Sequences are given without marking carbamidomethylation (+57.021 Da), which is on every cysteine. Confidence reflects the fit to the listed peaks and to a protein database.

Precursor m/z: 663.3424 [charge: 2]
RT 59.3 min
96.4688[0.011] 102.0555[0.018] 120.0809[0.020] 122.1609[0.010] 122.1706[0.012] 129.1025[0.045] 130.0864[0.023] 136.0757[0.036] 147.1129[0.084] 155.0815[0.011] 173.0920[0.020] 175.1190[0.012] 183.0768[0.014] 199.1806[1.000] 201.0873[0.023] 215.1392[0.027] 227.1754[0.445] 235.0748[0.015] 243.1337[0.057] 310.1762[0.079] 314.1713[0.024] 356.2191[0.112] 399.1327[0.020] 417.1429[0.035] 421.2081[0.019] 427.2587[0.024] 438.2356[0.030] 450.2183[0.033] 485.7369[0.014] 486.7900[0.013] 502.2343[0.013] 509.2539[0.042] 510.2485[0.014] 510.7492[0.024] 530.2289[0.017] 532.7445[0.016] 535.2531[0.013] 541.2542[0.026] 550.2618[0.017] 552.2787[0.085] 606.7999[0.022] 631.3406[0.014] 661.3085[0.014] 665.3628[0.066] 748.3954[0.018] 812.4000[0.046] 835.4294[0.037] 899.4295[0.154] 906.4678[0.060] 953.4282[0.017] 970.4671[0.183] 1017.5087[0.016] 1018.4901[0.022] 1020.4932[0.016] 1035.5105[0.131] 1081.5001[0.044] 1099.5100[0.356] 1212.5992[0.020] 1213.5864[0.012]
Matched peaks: 147.1129 (y1), 310.1762 (y2), 438.2356 (y3), 552.2787 (y4), 665.3628 (y5), 812.4000 (y6), 899.4295 (y7), 450.2183 (y7^2), 970.4671 (y8), 485.7369 (y8^2), 1099.5100 (y9), 550.2618 (y9^2), 1212.5992 (y10), 606.7999 (y10^2), 227.1754 (b2), 356.2191 (b3), 427.2587 (b4), 129.1025 (y1-H2O), 130.0864 (y1-NH3), 421.2081 (y3-NH3), 535.2531 (y4-NH3), 748.3954 (y6-CH4SO), 835.4294 (y7-CH4SO), 906.4678 (y8-CH4SO), 1035.5105 (y9-CH4SO), 1081.5001 (y9-H2O), 541.2542 (y9-H2O^2), 199.1806 (a2), 631.3406 (precursor-CH4SO^2), 173.0920 (int. EA-CO), 183.0768 (int. EA-H2O), 201.0873 (int. EA), 215.1392 (int. IE-CO), 235.0748 (int. SM[Oxidation]), 243.1337 (int. IE), 314.1713 (int. IEA), 102.0555 (imm E), 136.0757 (imm Y)
Peptide: LIEASM[Oxidation]LNQYK (confidence 99%)
Mods: oxidation on M6; Elemental formula: C58H96N14O19S; Error: +0.4 ppm; Explained intensity: 90%; Bond coverage: 10 of 10; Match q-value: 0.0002; From protein: Uncharacterized protein (WBGene00093366, A0A2A6BXI2); Position in protein: 1265-1275; Observed mass: 1324.670 Da

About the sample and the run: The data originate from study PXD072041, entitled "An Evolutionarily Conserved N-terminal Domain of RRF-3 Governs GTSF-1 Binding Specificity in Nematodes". Species listed for the study: Caenorhabditis briggsae and Pristionchus pacificus. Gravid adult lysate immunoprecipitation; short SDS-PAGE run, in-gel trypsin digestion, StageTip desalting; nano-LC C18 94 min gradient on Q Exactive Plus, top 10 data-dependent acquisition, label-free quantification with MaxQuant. Sample details: material: whole animals (gravid adults); genotype: wild type; treatment: IgG control (rabbit IgG); time: adult; extract: immunoprecipitation. Digestion: trypsin. The spectra come from Q Exactive Plus, and fragmentation was by HCD.